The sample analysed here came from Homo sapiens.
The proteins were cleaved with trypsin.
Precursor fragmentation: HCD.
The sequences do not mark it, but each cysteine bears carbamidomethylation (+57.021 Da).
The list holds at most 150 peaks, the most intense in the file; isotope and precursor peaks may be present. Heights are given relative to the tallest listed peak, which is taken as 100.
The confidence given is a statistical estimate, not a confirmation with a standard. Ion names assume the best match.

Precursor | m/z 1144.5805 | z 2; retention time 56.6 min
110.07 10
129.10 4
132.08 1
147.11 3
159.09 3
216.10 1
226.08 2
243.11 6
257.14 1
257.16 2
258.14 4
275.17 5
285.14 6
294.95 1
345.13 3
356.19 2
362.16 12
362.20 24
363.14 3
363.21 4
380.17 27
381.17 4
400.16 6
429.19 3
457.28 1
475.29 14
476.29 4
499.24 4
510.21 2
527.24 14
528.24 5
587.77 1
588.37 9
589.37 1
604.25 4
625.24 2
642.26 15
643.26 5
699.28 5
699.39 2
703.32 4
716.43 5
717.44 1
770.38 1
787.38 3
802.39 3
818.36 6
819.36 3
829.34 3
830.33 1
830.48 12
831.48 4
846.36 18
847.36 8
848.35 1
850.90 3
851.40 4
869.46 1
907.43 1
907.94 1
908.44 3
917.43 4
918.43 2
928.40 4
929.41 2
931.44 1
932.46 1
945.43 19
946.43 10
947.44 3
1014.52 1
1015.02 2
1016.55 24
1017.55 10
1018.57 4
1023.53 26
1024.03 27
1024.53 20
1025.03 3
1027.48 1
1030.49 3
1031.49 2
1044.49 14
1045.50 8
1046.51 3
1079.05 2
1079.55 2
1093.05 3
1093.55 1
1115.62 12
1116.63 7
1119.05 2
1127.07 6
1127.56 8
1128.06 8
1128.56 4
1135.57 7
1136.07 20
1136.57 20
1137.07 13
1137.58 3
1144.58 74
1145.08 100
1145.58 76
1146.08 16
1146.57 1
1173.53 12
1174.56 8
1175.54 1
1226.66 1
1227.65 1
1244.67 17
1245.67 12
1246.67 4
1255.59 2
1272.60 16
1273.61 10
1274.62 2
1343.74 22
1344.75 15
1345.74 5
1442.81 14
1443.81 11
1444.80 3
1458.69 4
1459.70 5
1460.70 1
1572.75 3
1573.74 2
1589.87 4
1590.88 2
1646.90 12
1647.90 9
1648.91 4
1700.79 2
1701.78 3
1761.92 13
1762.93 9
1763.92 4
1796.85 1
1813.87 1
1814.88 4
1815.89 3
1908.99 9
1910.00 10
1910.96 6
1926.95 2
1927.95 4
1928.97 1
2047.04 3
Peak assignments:
y1 +K: 147.11
y2 +Q: 275.17
y3 +S: 362.20
y4 +L: 475.29
y5 +L: 588.37
y6 +Q: 716.43
y7 +N: 830.48
y8 +W: 1016.55
y9 +V: 1115.62
y10 +E: 1244.67
y11 +V: 1343.74
y12 +V: 1442.81
y13 +F: 1589.87
y14 +G: 1646.90
y15 +D: 1761.92
y16 +F: 1908.99
y17 2+ +H: 1023.53
b2 +NQ: 243.11
b3 +H: 380.17
b4 +F: 527.24
b5 +D: 642.26
b6 +G: 699.28
b7 +F: 846.36
b8 +V: 945.43
b9 +V: 1044.49
b10 +E: 1173.53
b11 +V: 1272.60
b12 +W: 1458.69
b13 +N: 1572.75
b14 +Q: 1700.79
b14 2+: 850.90
b15 +L: 1813.87
b15 2+: 907.43
b16 +L: 1926.95
y1-H2O: 129.10
y2-H2O: 257.16
y2-NH3: 258.14
y4-H2O: 457.28
y10-H2O: 1226.66
y10-NH3: 1227.65
y17-H2O 2+: 1014.52
y17-NH3 2+: 1015.02
y18-NH3 2+: 1079.05
b2-NH3: 226.08
b3-H2O: 362.16
b3-NH3: 363.14
b4-NH3: 510.21
b5-NH3: 625.24
b7-NH3: 829.34
b8-NH3: 928.40
b9-NH3: 1027.48
b11-NH3: 1255.59
b15-NH3: 1796.85
a4: 499.24
a7: 818.36
a8: 917.43
prec-H2O 2+: 1135.57
prec-NH3 2+: 1136.07
prec 2+: 1144.58
int. SQ: 216.10
int. HF-CO: 257.14
int. HF: 285.14
int. NQL: 356.19
int. HFD: 400.16
int. WNQ: 429.19
imm. H: 110.07
imm. W: 159.09
y3 isotope: 363.21
b3 isotope: 381.17
y4 isotope: 476.29
b4 isotope: 528.24
y5 isotope: 589.37
b5 isotope: 643.26
y6 isotope: 717.44
a7 isotope: 819.36
b7-NH3 isotope: 830.33
y7 isotope: 831.48
b7 isotope: 847.36
b14 2+ isotope: 851.40
a8 isotope: 918.43
b8 isotope: 946.43
b8 2nd isotope: 947.44
y8 isotope: 1017.55
y8 2nd isotope: 1018.57
y17 2+ isotope: 1024.03
y17 2+ 2nd isotope: 1024.53
y17 2+ 3rd isotope: 1025.03
b9 isotope: 1045.50
y18-NH3 2+ isotope: 1079.55
y9 isotope: 1116.63
prec-NH3 2+ isotope: 1136.57
prec-NH3 2+ 2nd isotope: 1137.07
prec-NH3 2+ 3rd isotope: 1137.58
prec 2+ isotope: 1145.08
prec 2+ 2nd isotope: 1145.58
prec 2+ 3rd isotope: 1146.08
y10 isotope: 1245.67
y10 2nd isotope: 1246.67
b11 isotope: 1273.61
b11 2nd isotope: 1274.62
y11 isotope: 1344.75
y11 2nd isotope: 1345.74
y12 isotope: 1443.81
b12 isotope: 1459.70
b12 2nd isotope: 1460.70
b13 isotope: 1573.74
y13 isotope: 1590.88
y14 isotope: 1647.90
y14 2nd isotope: 1648.91
b14 isotope: 1701.78
y15 isotope: 1762.93
y15 2nd isotope: 1763.92
y16 isotope: 1910.00
b16 isotope: 1927.95
Hits:
1) NQHFDGFVVEVWNQLLSQK | 99%
Formula: C105H154N28O30
Calculated mass: 2287.1386 Da
Precursor error: +3.4 ppm
Share of listed intensity explained: 91%
Bonds covered: 17 of 18
Taxon: Homo sapiens
Precursor neutral mass: 2287.146 Da